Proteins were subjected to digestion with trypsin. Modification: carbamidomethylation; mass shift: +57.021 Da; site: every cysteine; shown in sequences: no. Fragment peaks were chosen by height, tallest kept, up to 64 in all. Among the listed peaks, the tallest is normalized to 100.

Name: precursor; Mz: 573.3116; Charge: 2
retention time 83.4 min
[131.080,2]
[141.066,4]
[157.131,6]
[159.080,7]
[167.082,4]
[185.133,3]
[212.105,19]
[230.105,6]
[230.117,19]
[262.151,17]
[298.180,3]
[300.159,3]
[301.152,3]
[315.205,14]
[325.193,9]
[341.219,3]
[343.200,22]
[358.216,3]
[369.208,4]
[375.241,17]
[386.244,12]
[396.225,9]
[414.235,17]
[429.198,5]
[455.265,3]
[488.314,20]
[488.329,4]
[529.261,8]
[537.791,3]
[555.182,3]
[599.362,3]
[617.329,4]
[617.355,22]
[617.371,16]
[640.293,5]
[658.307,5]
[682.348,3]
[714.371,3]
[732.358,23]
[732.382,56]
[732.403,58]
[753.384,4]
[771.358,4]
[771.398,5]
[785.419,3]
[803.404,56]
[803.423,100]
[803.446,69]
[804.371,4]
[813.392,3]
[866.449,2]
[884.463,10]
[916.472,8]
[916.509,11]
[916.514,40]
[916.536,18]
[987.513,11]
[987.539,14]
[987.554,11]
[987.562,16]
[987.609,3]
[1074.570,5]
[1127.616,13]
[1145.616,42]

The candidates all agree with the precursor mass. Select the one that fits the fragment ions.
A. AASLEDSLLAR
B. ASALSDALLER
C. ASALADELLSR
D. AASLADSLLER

ASALADELLSR, candidate C. Number of matched b and y ions: 6 for A, 7 for B, 17 for C and 10 for D.

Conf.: near certain, 99%
Marked peaks:
* 803.423 = y7
* 732.382 = y6
* 1145.616 = precursor
* 343.200 = b4
* 617.355 = y5
* 488.314 = y4
* 212.105 = b3-H2O
* 230.117 = b3
* 375.241 = y3
* 262.151 = y2
* 414.235 = b5
* 315.205 = a4
* 916.509 = y8
* 987.554 = y9
* 884.463 = b9
* 396.225 = b5-H2O
* 325.193 = b4-H2O
* 529.261 = b6
* 1074.570 = y10
* 640.293 = b7-H2O
* 658.307 = b7
* 771.398 = b8
* 429.198 = internal-LADE
* 141.066 = b2-H2O
* 753.384 = b8-H2O
* 785.419 = y7-H2O
* 537.791 = y10 2+
* 358.216 = y3-NH3
* 599.362 = y5-H2O
* 714.371 = y6-H2O
* 131.080 = a2
* 866.449 = b9-H2O